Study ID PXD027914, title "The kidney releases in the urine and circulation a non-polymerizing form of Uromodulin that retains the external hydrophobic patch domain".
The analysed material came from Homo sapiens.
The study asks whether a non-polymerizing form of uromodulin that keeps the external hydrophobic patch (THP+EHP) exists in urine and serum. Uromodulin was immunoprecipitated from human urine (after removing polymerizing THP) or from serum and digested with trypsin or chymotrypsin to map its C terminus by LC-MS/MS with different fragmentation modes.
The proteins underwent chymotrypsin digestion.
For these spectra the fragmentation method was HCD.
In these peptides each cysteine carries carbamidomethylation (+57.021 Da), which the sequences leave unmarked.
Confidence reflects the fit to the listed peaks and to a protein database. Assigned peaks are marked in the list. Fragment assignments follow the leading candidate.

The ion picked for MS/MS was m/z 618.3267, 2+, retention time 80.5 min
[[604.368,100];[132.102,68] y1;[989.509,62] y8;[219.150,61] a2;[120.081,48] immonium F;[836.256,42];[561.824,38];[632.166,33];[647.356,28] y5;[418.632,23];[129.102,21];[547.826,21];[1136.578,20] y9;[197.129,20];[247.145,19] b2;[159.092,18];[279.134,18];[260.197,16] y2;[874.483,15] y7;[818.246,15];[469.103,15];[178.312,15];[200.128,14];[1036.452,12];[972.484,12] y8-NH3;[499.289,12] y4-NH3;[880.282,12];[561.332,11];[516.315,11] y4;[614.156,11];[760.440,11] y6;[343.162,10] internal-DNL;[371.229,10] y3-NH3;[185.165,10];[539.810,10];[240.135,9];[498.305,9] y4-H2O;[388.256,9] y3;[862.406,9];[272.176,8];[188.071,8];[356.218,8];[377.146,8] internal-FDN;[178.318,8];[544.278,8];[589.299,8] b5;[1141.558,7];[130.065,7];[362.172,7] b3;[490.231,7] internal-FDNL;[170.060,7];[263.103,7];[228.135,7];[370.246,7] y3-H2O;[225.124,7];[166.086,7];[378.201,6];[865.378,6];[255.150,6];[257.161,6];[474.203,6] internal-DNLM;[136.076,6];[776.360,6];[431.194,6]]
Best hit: VFDNLMQQKL
Assignment confidence: confident
Mass error: +0.7 ppm | Matched intensity: 43% | Backbone bonds with an ion: 9 of 9 | Organism: Homo sapiens | Precursor neutral mass: 1234.639 Da